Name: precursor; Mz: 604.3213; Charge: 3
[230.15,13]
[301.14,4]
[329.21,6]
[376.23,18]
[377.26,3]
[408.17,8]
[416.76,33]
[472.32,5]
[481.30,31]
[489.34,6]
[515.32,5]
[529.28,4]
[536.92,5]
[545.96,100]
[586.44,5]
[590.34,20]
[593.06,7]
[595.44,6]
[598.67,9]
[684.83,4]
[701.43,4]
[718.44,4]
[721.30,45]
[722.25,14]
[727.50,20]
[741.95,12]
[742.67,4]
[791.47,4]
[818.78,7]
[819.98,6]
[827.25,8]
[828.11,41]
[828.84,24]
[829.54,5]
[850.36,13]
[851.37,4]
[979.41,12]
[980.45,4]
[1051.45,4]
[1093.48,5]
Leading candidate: [+229.1629]-VNYDEENWRK[+229.1629]
Confidence: near certain, 99%
Molecular formula: C75[13C]8H125N19[15N]2O24; Calculated monoisotopic mass: 1809.9415 Da; Error: +0.3 ppm; Bond coverage: 7 of 9; Protein's organism: Homo sapiens
Assignments:
[230.15,13] ?
[301.14,4] a1
[329.21,6] b1
[376.23,18] y1
[377.26,3] y1 M+1
[408.17,8] ?
[416.76,33] y4++ or b5-H2O++
[472.32,5] y5-H2O++
[481.30,31] y5++
[489.34,6] ?
[515.32,5] y2-NH3
[529.28,4] ?
[536.92,5] y6-H2O++
[545.96,100] y6++
[586.44,5] ?
[590.34,20] ?
[593.06,7] ?
[595.44,6] ?
[598.67,9] parent-H2O+++
[684.83,4] y8++
[701.43,4] y3-NH3
[718.44,4] y3
[721.30,45] b4
[722.25,14] b4 M+1
[727.50,20] ?
[741.95,12] y9++
[742.67,4] ?
[791.47,4] ?
[818.78,7] ?
[819.98,6] ?
[827.25,8] ?
[828.11,41] ?
[828.84,24] ?
[829.54,5] ?
[850.36,13] b5
[851.37,4] b5 M+1
[979.41,12] b6
[980.45,4] b6 M+1
[1051.45,4] ?
[1093.48,5] b7

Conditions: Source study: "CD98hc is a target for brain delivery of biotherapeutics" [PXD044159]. The origin of the sample is Homo sapiens. The study engineers an Fc-based transport vehicle binding CD98hc (SLC3A2) to carry antibodies across the blood-brain barrier, and characterises its kinetics and biodistribution in knock-in mice and cynomolgus monkeys. These runs are TMT-multiplexed proteomics of isolated brain vessels (capillaries), likely used to profile membrane transporter targets such as CD98hc at the blood-brain barrier. The runs are two TMT sets, each split into 8 high-pH fractions. Protein cleavage by trypsin. The spectra come from Orbitrap Fusion, and fragmentation was by CID. Expect fragment mass errors of up to 0.5 m/z.